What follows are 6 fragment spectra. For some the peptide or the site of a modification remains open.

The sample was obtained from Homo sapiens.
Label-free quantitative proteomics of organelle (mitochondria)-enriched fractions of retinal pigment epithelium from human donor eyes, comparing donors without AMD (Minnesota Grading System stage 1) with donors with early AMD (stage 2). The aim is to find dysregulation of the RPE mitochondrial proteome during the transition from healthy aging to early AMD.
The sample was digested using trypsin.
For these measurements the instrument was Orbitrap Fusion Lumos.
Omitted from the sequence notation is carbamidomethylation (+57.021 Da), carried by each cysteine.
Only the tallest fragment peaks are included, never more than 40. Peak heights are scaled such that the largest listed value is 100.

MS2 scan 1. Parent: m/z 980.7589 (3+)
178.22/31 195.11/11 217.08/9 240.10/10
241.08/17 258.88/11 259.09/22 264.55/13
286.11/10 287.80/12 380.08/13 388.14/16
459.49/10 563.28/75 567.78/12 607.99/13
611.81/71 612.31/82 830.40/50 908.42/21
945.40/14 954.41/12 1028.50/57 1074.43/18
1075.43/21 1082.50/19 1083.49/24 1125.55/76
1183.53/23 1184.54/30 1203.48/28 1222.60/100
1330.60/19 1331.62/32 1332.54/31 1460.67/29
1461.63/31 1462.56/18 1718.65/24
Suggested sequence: KWENEEEEEEEEQPPPTPVSGEEGR (very likely, 90%)
Explained peaks:
178.22/31(n/a) 195.11/11(n/a) 217.08/9(n/a) 240.10/10(n/a)
241.08/17(internal EE-H2O) 258.88/11(n/a) 259.09/22(internal EE) 264.55/13(n/a)
286.11/10(n/a) 287.80/12(n/a) 380.08/13(n/a) 388.14/16(internal EEE)
459.49/10(n/a) 563.28/75(y11++) 567.78/12(n/a) 607.99/13(n/a)
611.81/71(y12++) 612.31/82(y12++ 13C) 830.40/50(y8) 908.42/21(n/a)
945.40/14(b7) 954.41/12(n/a) 1028.50/57(y10) 1074.43/18(b8)
1075.43/21(n/a) 1082.50/19(n/a) 1083.49/24(n/a) 1125.55/76(y11)
1183.53/23(n/a) 1184.54/30(n/a) 1203.48/28(b9) 1222.60/100(y12)
1330.60/19(n/a) 1331.62/32(n/a) 1332.54/31(n/a) 1460.67/29(n/a)
1461.63/31(n/a) 1462.56/18(n/a) 1718.65/24(b13)

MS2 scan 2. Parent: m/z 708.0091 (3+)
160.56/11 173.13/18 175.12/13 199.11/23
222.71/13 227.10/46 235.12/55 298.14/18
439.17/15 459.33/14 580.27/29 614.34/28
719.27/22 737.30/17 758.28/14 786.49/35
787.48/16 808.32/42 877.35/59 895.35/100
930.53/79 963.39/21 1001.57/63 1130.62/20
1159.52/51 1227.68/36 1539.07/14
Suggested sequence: HPGGGESDASPEAGSGGGGVALKK (very likely, 90%)
Explained peaks:
160.56/11(n/a) 173.13/18(n/a) 175.12/13(n/a) 199.11/23(internal PE-CO)
222.71/13(n/a) 227.10/46(internal PE) 235.12/55(b2) 298.14/18(internal PEA)
439.17/15(b10-H2O++) 459.33/14(y4) 580.27/29(n/a) 614.34/28(y14++)
719.27/22(b8-H2O) 737.30/17(b8) 758.28/14(n/a) 786.49/35(y9)
787.48/16(n/a) 808.32/42(b9) 877.35/59(b10-H2O) 895.35/100(b10)
930.53/79(y11) 963.39/21(n/a) 1001.57/63(y12) 1130.62/20(y13)
1159.52/51(n/a) 1227.68/36(y14) 1539.07/14(n/a)

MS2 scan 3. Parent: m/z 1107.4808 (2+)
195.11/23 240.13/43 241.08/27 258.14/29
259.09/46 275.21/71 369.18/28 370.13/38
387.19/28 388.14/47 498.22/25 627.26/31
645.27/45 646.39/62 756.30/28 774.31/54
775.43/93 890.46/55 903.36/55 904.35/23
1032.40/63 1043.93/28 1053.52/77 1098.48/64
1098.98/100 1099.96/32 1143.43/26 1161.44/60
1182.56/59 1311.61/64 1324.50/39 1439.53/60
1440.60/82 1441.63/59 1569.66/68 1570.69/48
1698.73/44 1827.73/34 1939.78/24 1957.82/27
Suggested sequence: KEEEEEEEEYDEGSNLKK (near certain, 99%)
Explained peaks:
195.11/23(n/a) 240.13/43(b2-H2O) 241.08/27(internal EE-H2O) 258.14/29(b2)
259.09/46(internal EE) 275.21/71(y2) 369.18/28(b3-H2O) 370.13/38(internal EEE-H2O)
387.19/28(b3) 388.14/47(internal EEE) 498.22/25(b4-H2O) 627.26/31(b5-H2O)
645.27/45(b5) 646.39/62(y6) 756.30/28(b6-H2O) 774.31/54(b6)
775.43/93(y7) 890.46/55(y8) 903.36/55(b7) 904.35/23(n/a)
1032.40/63(b8) 1043.93/28(n/a) 1053.52/77(y9) 1098.48/64(parent-H2O++)
1098.98/100(parent-NH3++) 1099.96/32(n/a) 1143.43/26(b9-H2O) 1161.44/60(b9)
1182.56/59(y10) 1311.61/64(y11) 1324.50/39(b10) 1439.53/60(b11)
1440.60/82(n/a) 1441.63/59(n/a) 1569.66/68(n/a) 1570.69/48(n/a)
1698.73/44(y14) 1827.73/34(n/a) 1939.78/24(n/a) 1957.82/27(n/a)

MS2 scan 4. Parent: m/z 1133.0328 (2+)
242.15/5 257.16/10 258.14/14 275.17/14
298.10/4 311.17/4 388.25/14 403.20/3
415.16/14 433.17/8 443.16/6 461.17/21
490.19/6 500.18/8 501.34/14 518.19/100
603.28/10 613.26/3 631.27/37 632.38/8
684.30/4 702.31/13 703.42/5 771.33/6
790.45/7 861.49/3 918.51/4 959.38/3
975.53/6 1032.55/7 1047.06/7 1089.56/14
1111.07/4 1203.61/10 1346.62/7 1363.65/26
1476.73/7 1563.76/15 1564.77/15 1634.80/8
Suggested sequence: (pyro)-QGEYGLASICNGGGGASAMLIQK (near certain, 99%)
Explained peaks:
242.15/5(internal IQ) 257.16/10(y2-H2O) 258.14/14(y2-NH3) 275.17/14(y2)
298.10/4(b3) 311.17/4(n/a) 388.25/14(y3) 403.20/3(internal SAML)
415.16/14(n/a) 433.17/8(a4) 443.16/6(b4-H2O) 461.17/21(b4)
490.19/6(a5) 500.18/8(b5-H2O) 501.34/14(y4) 518.19/100(b5)
603.28/10(a6) 613.26/3(b6-H2O) 631.27/37(b6) 632.38/8(y5)
684.30/4(b7-H2O) 702.31/13(b7) 703.42/5(y6) 771.33/6(b8-H2O)
790.45/7(y7) 861.49/3(y8) 918.51/4(y9) 959.38/3(n/a)
975.53/6(y10) 1032.55/7(y11) 1047.06/7(n/a) 1089.56/14(y12)
1111.07/4(n/a) 1203.61/10(y13) 1346.62/7(y14-NH3) 1363.65/26(y14)
1476.73/7(y15) 1563.76/15(y16) 1564.77/15(y16 13C) 1634.80/8(y17)

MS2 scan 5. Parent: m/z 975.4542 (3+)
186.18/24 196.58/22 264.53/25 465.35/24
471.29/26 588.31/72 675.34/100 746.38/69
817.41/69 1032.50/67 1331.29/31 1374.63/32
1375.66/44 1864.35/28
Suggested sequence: MSYEGPTAEVVEVSAGGDLSQAASPTGASR (toss-up, 60%)
Explained peaks:
186.18/24(n/a) 196.58/22(n/a) 264.53/25(n/a) 465.35/24(n/a)
471.29/26(n/a) 588.31/72(y6) 675.34/100(y7) 746.38/69(y8)
817.41/69(y9) 1032.50/67(y11) 1331.29/31(n/a) 1374.63/32(n/a)
1375.66/44(n/a) 1864.35/28(n/a)

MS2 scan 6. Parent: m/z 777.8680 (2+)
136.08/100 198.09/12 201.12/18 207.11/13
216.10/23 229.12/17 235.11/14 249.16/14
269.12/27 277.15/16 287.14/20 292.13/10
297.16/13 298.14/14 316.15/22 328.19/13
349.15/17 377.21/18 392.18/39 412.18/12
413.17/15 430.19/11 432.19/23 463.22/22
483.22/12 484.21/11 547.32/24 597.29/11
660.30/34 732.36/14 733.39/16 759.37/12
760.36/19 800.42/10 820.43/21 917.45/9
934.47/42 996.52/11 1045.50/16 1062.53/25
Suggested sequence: (pyro)-QFAYQNSWGLTTR (near certain, 99%)
Explained peaks:
136.08/100(imm Y) 198.09/12(n/a) 201.12/18(n/a) 207.11/13(n/a)
216.10/23(n/a) 229.12/17(n/a) 235.11/14(n/a) 249.16/14(n/a)
269.12/27(n/a) 277.15/16(n/a) 287.14/20(n/a) 292.13/10(n/a)
297.16/13(n/a) 298.14/14(n/a) 316.15/22(n/a) 328.19/13(n/a)
349.15/17(n/a) 377.21/18(y3) 392.18/39(n/a) 412.18/12(n/a)
413.17/15(n/a) 430.19/11(n/a) 432.19/23(n/a) 463.22/22(n/a)
483.22/12(n/a) 484.21/11(n/a) 547.32/24(y5) 597.29/11(n/a)
660.30/34(n/a) 732.36/14(n/a) 733.39/16(n/a) 759.37/12(n/a)
760.36/19(n/a) 800.42/10(n/a) 820.43/21(y7) 917.45/9(y8-NH3)
934.47/42(y8) 996.52/11(n/a) 1045.50/16(y9-NH3) 1062.53/25(y9)